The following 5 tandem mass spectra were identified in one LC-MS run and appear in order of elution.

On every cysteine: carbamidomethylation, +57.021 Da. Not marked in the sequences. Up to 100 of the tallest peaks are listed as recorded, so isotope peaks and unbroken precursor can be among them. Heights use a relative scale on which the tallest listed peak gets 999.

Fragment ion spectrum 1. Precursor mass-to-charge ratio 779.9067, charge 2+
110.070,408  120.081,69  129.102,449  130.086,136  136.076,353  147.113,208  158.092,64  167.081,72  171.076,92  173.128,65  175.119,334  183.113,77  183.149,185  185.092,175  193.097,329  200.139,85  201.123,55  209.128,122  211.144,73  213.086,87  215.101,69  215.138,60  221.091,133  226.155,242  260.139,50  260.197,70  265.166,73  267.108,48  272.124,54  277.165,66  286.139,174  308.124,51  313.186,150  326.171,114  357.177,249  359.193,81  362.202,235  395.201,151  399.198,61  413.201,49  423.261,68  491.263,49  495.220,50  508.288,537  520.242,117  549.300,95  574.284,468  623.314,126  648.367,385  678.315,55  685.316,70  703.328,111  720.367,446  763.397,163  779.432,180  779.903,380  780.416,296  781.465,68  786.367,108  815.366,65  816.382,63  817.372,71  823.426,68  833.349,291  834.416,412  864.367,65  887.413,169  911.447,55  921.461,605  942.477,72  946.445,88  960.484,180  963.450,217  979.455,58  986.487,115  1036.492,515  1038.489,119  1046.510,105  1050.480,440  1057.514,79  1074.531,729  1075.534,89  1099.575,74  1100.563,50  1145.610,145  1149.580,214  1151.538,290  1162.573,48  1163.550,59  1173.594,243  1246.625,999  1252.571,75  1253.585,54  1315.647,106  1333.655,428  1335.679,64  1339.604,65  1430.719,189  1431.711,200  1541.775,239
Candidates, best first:
1. KPSPIDSADVSSLSR [firm]
Modified residues: none; Elemental formula: C65H111N19O25; Monoisotopic mass: 1557.7999 Da; Mass error: -0.6 ppm; Order not shown by the fragments: S7-A8, S11-S14
Peak assignments:
158.092: y1-NH3
175.119: y1
209.128: b2-NH3
226.155: b2
286.139: int(ADV)
313.186: b3
326.171: int(PID)
413.201: int(SPID)
549.300: y5
648.367: y6
763.397: y7
779.903: prec^2
911.447: b9
921.461: y9
1036.492: y10
1149.580: y11
1246.625: y12
1315.647: y13-H2O
1333.655: y13
1430.719: y14
1431.711: y14+i
Apparently also in the isolation window: KLHEDLSHNVLVTM[+15.9949]EPDSGAK/3 at m/z 779.39, with y1 147.113, y4 362.202, b4 508.288, y6 574.284, b5 623.314, y7 703.328, b7 823.426, b8 960.484, y10 1050.480, b9 1074.531, b10 1173.594

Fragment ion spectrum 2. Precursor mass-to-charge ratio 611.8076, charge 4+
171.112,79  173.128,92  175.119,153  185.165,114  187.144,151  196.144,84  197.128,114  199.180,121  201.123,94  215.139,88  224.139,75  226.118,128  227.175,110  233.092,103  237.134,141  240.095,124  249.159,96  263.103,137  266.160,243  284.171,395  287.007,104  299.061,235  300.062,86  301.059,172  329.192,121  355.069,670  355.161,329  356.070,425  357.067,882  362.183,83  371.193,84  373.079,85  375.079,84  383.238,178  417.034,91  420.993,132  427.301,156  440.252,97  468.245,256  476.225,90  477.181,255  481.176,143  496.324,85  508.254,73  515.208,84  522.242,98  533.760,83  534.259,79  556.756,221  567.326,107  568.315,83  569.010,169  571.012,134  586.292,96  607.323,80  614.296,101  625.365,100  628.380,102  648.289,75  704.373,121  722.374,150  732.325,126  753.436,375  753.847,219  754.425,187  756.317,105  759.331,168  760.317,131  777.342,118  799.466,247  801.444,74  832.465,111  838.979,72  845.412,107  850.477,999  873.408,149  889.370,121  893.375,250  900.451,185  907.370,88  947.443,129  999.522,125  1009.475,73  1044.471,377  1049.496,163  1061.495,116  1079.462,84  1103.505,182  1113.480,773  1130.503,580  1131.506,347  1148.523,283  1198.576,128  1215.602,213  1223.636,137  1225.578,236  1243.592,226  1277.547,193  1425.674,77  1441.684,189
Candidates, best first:
1. QIHNM[+15.9949]HIGNSLFDAPGAEIVHK [firm]
Modified residues: oxidation on M5; Elemental formula: C107H166N32O32S; Monoisotopic mass: 2443.2067 Da; Mass error: -2.2 ppm; Order not shown by the fragments: Q1-H6, I7-G8, L11-A14, G16-A17, H21-K22
Peak assignments:
224.139: b2-H2O
226.118: int(APG)
266.160: y2-H2O
284.171: y2
355.161: int(PGAE)
362.183: b3-NH3
371.193: int(GAEI)
383.238: y3
468.245: int(PGAEI)
476.225: b4-NH3
496.324: y4
522.242: b9-H2O^2
625.365: y5
753.436: y7
753.847: b13-NH3^2
759.331: b6-H2O
760.317: b6-NH3
777.342: b6
832.465: y8-H2O
850.477: y8
873.408: b7-NH3
947.443: b8
1044.471: b9-NH3
1061.495: b9
1130.503: b10-H2O
1131.506: b10-H2O+i
1148.523: b10
1243.592: b11-H2O

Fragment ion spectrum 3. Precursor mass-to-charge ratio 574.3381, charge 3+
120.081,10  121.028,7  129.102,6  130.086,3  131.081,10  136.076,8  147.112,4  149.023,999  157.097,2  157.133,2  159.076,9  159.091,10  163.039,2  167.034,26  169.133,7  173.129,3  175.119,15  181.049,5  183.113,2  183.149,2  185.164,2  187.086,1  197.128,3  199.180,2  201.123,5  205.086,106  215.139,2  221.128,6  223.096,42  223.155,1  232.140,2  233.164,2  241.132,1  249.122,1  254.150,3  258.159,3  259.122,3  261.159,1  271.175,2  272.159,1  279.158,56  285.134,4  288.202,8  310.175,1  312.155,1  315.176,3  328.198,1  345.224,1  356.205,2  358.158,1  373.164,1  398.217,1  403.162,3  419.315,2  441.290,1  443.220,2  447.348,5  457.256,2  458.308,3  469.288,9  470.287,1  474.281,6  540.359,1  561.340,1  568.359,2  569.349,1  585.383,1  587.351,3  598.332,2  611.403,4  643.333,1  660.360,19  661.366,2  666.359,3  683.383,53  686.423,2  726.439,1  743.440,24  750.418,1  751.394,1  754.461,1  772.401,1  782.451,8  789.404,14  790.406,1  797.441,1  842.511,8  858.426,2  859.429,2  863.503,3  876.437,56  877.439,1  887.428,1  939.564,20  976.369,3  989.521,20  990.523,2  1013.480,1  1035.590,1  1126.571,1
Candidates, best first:
1. RAGAIVDVPVGVELLGR [good]
Modified residues: none; Elemental formula: C76H133N23O22; Monoisotopic mass: 1719.9996 Da; Mass error: -4.1 ppm; Order not shown by the fragments: R1-A4
Peak assignments:
175.119: y1
232.140: y2
328.198: y3-NH3
345.224: y3
356.205: b4
441.290: y4-NH3
458.308: y4
469.288: b5
470.287: b5+i
540.359: a6
568.359: b6
569.349: y5-H2O
587.351: y5
666.359: b7-NH3
683.383: b7
686.423: y6
743.440: y7
754.461: a8
782.451: b8
842.511: y8
939.564: y9
1035.590: b11

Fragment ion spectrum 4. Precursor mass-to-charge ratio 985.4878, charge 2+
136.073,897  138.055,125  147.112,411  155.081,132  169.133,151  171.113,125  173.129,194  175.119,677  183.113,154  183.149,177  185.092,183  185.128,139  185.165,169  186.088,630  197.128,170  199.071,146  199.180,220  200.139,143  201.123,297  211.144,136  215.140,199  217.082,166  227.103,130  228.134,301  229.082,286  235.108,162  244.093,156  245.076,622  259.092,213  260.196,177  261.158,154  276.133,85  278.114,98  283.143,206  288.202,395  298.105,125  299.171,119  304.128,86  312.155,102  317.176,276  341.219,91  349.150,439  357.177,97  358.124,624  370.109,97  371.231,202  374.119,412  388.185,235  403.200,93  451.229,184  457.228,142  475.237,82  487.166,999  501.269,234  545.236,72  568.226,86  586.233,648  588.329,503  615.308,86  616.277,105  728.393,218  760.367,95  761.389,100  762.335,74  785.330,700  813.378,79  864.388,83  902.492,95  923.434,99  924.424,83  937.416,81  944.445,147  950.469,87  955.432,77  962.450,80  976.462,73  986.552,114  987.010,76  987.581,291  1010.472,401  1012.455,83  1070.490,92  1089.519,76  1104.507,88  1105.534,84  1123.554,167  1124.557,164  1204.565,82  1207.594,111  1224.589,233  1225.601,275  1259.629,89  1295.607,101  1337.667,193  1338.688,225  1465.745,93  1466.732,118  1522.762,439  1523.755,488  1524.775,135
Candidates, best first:
1. ANYVGGALTLSYGDIWNR [firm]
Modified residues: none; Elemental formula: C89H132N24O27; Monoisotopic mass: 1968.9694 Da; Mass error: -4.2 ppm; Order not shown by the fragments: A1-N2, G6-A7, G13-D14, W16-N17
Peak assignments:
136.073: Imm-Y
175.119: y1
186.088: b2
299.171: int(GGAL)
349.150: b3
457.228: y3-H2O
475.237: y3
545.236: b6-NH3
588.329: y4
616.277: b7-NH3
760.367: y6
923.434: y7
1010.472: y8
1105.534: y9-H2O
1123.554: y9
1124.557: y9+i
1207.594: y10-NH3
1224.589: y10
1225.601: y10+i
1337.667: y11
1465.745: y13
1522.762: y14
1523.755: y14+i

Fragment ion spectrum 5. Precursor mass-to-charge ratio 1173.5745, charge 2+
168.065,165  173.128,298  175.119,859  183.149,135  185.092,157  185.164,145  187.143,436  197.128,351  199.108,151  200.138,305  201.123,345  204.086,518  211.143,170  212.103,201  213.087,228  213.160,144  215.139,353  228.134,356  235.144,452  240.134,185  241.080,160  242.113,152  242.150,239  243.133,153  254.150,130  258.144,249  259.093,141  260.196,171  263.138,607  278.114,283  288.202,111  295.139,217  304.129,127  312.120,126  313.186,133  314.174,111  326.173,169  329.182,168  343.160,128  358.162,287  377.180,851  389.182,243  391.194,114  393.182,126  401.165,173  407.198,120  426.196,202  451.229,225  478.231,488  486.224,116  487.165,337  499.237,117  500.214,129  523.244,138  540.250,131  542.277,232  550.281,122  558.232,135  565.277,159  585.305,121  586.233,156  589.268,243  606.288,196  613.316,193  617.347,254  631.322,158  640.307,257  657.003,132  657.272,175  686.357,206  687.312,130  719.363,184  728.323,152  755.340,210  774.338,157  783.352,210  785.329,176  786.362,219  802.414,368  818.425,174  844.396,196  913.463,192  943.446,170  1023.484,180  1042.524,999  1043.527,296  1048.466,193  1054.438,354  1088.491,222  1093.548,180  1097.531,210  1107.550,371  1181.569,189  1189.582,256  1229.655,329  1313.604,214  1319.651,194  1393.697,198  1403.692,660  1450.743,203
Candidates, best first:
1. VYNLGTGQGYSVLQM[+15.9949]IQAMEK [good]
Modified residues: oxidation on M15; Elemental formula: C102H164N26O33S2; Monoisotopic mass: 2345.1396 Da; Mass error: -2.2 ppm; Order not shown by the fragments: V1-Y2, L4-V12, L13-M15, M19-K21
Peak assignments:
235.144: a2
258.144: y2-H2O
263.138: b2
313.186: int(IQA)
329.182: int(LGTG)
377.180: b3
389.182: y3-H2O
391.194: int(YNL)
407.198: y3
478.231: y4
589.268: y5-NH3
606.288: y5
719.363: y6
802.414: y7-CH4SO
1107.550: y9
1189.582: y10-NH3
1229.655: y11-CH4SO

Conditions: Species: Schistosoma mansoni. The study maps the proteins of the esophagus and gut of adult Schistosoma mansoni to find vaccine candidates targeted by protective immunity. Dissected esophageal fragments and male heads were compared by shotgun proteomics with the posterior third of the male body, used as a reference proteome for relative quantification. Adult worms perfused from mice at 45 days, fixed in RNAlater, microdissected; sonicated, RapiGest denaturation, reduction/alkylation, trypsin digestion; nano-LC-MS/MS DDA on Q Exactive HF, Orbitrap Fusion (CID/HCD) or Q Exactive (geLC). Sample conditions: material: male posterior third (back end); time: adult, 45 days after mouse infection; sex: male. Protease used: trypsin.